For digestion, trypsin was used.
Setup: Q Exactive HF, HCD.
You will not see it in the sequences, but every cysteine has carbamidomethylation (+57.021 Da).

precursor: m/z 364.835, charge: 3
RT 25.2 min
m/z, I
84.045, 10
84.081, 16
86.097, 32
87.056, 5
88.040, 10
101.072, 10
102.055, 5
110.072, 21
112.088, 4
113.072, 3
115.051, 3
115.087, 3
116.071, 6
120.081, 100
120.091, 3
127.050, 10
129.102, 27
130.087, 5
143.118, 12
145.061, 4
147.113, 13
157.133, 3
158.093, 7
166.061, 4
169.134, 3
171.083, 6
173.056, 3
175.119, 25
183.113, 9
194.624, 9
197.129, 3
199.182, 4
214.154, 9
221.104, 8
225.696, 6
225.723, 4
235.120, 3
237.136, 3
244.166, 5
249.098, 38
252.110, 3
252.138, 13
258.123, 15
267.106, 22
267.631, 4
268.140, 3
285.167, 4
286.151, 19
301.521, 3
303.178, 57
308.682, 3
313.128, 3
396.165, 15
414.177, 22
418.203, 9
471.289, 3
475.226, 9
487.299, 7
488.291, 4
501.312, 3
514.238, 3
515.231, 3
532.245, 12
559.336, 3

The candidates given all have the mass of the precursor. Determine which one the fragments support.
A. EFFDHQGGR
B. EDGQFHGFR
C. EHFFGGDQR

Choice C, EHFFGGDQR. Count the b and y ions that match: 1 for A, 1 for B and 7 for C.

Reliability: 99%
What each peak is:
mz,ion
175.119,y1
303.178,y2
418.203,y3
475.226,y4
532.245,y5
267.106,b2
414.177,b3
158.093,y1-NH3
285.167,y2-H2O
286.151,y2-NH3
514.238,y5-H2O
249.098,b2-H2O
396.165,b3-H2O
102.055,a1
87.056,internal-GG-CO
115.051,internal-GG
145.061,internal-GD-CO
173.056,internal-GD
84.045,Imm-E-H2O
88.040,Imm-D
101.072,Imm-Q
110.072,Imm-H
112.088,Imm-R-NH3
120.081,Imm-F